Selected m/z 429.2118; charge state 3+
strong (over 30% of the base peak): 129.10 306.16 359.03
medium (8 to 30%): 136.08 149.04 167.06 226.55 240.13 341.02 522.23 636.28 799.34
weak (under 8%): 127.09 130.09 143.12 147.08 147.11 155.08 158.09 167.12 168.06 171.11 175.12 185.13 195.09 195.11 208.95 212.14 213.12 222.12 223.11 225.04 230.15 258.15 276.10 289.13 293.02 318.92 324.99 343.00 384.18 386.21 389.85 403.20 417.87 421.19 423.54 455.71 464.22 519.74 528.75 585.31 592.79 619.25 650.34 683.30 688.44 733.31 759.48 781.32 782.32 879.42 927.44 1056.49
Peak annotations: 175.12 is y1 | 306.16 is y2 | 421.19 is y3 | 522.23 is y4 | 636.28 is y5 | 799.34 is y6 | 927.44 is y7 | 464.22 is y7²⁺ | 1056.49 is y8 | 528.75 is y8²⁺ | 592.79 is y9²⁺ | 230.15 is b2 | 650.34 is b5 | 158.09 is y1-NH3 | 289.13 is y2-NH3 | 619.25 is y5-NH3 | 781.32 is y6-H2O | 782.32 is y6-NH3 | 455.71 is y7-NH3²⁺ | 519.74 is y8-H2O²⁺ | 212.14 is b2-H2O | 213.12 is b2-NH3 | 423.54 is parent-NH3³⁺ | 136.08 is immonium Y
Proposed sequence: TKEKYNTDMR
Est. probability: 0.99
Runners-up: -
PTMs: none
Precursor error: +0.3 ppm
Explained intensity: 29%
Protein match: Glutamate dehydrogenase (CBS1_04315, A0ABX5QRC7)
Position in protein: 395-404
Species: Fervidobacterium changbaicum

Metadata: Organism of origin: Fervidobacterium changbaicum. Experimental condition: strain: CBS-1; genome: CP026721. Protease used: trypsin. Instrument = Orbitrap Exploris 480.